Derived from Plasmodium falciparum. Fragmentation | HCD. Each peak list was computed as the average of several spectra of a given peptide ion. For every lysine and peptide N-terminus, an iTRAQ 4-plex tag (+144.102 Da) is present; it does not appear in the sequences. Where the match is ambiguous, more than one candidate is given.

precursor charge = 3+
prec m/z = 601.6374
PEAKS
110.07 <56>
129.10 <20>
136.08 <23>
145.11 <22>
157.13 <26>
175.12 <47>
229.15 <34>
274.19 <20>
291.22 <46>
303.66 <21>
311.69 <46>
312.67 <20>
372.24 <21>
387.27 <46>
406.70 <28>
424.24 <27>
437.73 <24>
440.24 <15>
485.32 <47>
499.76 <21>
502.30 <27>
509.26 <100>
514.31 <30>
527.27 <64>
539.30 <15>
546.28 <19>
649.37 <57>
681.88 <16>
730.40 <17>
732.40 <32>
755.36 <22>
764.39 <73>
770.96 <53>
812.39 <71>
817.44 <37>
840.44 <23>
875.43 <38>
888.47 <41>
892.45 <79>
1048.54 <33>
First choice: HSASPMGVQDFDIVR (99%)
Calculated monoisotopic mass: 1801.8903 Da
Explained intensity: 59%
Cleavages seen: 12 of 14
Order not shown by the fragments: H1-A3
Marked peaks: 175.12 -> y1, 274.19 -> y2, 387.27 -> y3, 502.30 -> y4, 649.37 -> y5, 764.39 -> y6, 892.45 -> y7, 1048.54 -> y9, 440.24 -> b3, 527.27 -> b4, 312.67 -> b5(2+), 755.36 -> b6, 812.39 -> b7, 406.70 -> b7(2+), 875.43 -> y7-NH3, 437.73 -> y7-H2O(2+), 509.26 -> b4-H2O, 303.66 -> b5-H2O(2+), 110.07 -> imm. H, 145.11 -> intact tag